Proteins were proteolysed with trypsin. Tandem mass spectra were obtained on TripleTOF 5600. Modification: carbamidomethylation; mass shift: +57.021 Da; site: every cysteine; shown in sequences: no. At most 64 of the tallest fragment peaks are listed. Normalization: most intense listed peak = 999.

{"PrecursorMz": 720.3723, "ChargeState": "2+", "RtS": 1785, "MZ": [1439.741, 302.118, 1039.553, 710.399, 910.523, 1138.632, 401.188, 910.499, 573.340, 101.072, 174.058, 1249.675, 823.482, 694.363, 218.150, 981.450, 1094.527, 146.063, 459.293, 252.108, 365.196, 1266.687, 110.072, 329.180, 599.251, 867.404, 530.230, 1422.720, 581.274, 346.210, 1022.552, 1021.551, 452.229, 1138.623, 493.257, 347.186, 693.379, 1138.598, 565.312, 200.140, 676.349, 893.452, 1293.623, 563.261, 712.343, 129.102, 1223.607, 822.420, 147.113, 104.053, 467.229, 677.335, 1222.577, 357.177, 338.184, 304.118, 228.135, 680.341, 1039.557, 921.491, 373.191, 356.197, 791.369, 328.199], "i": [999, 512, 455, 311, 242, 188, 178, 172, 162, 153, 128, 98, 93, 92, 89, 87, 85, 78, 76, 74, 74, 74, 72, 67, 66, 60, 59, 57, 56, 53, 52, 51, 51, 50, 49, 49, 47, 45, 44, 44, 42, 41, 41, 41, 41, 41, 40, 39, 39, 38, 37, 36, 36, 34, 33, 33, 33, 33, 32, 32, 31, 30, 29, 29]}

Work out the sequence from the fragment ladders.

Neutral precursor mass: 1438.730 Da, from m/z 720.3723 at charge 2+.

y ladder, read from the C-terminal end, beginning with water plus a proton (19.018):
y1 147.113: +128.095 = K
y2 218.150: +71.037 = A
y3 346.210: +128.060 = Q
y4 459.293: +113.083 = L/I
y5 573.340: +114.047 = N
y6 710.399: +137.059 = H
y7 823.482: +113.083 = L/I
y8 910.499: +87.017 = S
y9 1039.553: +129.054 = E
y10 1138.623: +99.070 = V
y11 1266.687: +128.064 = Q
From the last y ion up to MH+: 173.05 = M with the terminal +42.01

b ions: N-terminus first, starting mass one proton (1.007):
b1 174.058: +173.051 = M with the terminal +42.01
b2 302.118: +128.060 = Q
b3 401.188: +99.070 = V
b4 530.230: +129.042 = E
b 867.404: +337.174 = an unread stretch
b 981.450: +114.046 = N
b 1094.527: +113.077 = L/I
b 1222.577: +128.050 = Q
b 1293.623: +71.046 = A
MH+ minus water minus the last b ion: 128.10 = K

The peptide matched here is (+42.01)-MQVESLHNLQAK; its mass is calculated as 1438.724 Da. The ladders do not distinguish L from I.

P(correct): 0.99
Assigned peaks: 101.07 (immonium Q) | 104.05 (immonium M) | 110.07 (immonium H) | 129.10 (y1-H2O) | 146.06 (a1) | 147.11 (y1) | 174.06 (b1) | 200.14 (y2-H2O) | 218.15 (y2) | 228.14 (int. QV) | 252.11 (int. HN) | 302.12 (b2) | 328.20 (y3-H2O) | 329.18 (y3-NH3) | 338.18 (int. SLH) | 346.21 (y3) | 347.19 (y6-NH3++) | 357.18 (int. QVE) | 365.20 (int. LHN) | 373.19 (a3) | 401.19 (b3) | 452.23 (int. SLHN) | 459.29 (y4) | 467.23 (int. ESLH) | 530.23 (b4) | 573.34 (y5) | 599.25 (b5-H2O) | 693.38 (y6-NH3) | 710.40 (y6) | 712.34 (b6-H2O) | 823.48 (y7) | 867.40 (b7) | 910.50 (y8) | 981.45 (b8) | 1021.55 (y9-H2O) | 1022.55 (y9-H2O isotope) | 1039.55 (y9) | 1094.53 (b9) | 1138.62 (y10) | 1222.58 (b10) | 1249.68 (y11-NH3) | 1266.69 (y11) | 1293.62 (b11) | 1439.74 (precursor)